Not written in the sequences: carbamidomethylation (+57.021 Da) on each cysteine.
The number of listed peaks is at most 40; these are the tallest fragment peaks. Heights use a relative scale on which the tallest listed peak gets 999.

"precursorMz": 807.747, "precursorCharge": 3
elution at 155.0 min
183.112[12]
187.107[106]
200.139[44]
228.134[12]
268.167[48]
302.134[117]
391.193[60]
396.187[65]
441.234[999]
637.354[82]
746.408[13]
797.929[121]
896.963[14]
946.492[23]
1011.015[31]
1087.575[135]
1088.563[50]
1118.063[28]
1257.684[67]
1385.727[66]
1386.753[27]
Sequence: SVDVEVTSAFALDQEQQDKLAK - 90%
Elemental formula: C104H169N27O39; Calculated mass: 2420.2071 Da; Intensity explained: 23%; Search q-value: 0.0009; Protein match: ATP synthase subunit delta (atpH, A0A4V3AIB2); Position in protein: 107-128; Species: Pseudomonas putida; Residues the ladder does not order: S1-V2, T7-D13, Q14-K22
Fragment annotation: 1087.58: y9, 896.96: y16++, 946.49: y17++, 1011.02: y18++, 1118.06: y20++, 187.11: b2, 302.13: b3, 200.14: y2-H2O

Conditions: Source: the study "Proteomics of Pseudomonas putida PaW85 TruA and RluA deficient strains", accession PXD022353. Source organism: Pseudomonas putida KT2440. The sample: strain: PaW85 (KT2440 isogenic); material: whole cells; genotype: rluA deletion; medium: M9 glucose + casamino acids; time: mid-log phase. Protease: trypsin. Tandem mass spectra were obtained on LTQ Orbitrap XL.